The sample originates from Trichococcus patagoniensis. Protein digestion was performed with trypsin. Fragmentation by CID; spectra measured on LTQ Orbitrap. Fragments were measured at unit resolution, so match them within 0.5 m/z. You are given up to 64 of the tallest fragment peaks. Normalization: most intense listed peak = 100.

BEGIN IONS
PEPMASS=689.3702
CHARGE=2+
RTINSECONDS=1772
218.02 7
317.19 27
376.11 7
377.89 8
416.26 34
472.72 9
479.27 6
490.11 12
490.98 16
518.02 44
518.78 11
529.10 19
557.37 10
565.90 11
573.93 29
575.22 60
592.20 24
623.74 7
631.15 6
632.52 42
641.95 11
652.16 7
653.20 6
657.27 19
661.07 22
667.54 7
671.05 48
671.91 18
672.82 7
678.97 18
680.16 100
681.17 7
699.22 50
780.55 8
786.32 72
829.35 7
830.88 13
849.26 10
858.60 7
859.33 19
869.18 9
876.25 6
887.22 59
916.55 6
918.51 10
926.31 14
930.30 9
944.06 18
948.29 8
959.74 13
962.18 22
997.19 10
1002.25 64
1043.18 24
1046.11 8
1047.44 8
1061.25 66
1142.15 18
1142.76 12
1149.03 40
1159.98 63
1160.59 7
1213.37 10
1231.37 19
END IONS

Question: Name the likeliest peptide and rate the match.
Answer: {"IDM(ox)DTSGLLVVAK": "almost certain"}

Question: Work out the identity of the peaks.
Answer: y2 at 218.02, y5 at 529.10, y7 at 699.22, y8 at 786.32, y9 at 887.22, y10 at 1002.25, y11^2+ at 575.22, y12^2+ at 632.52, b3 at 376.11, b4 at 490.98, b6 at 678.97, b8 at 849.26, b9 at 962.18, b10 at 1061.25, b12 at 1231.37, y12-H2O^2+ at 623.74, b5-H2O at 573.93, b6-H2O at 661.07, b10-H2O at 1043.18, b12-H2O at 1213.37, prec-H2O^2+ at 680.16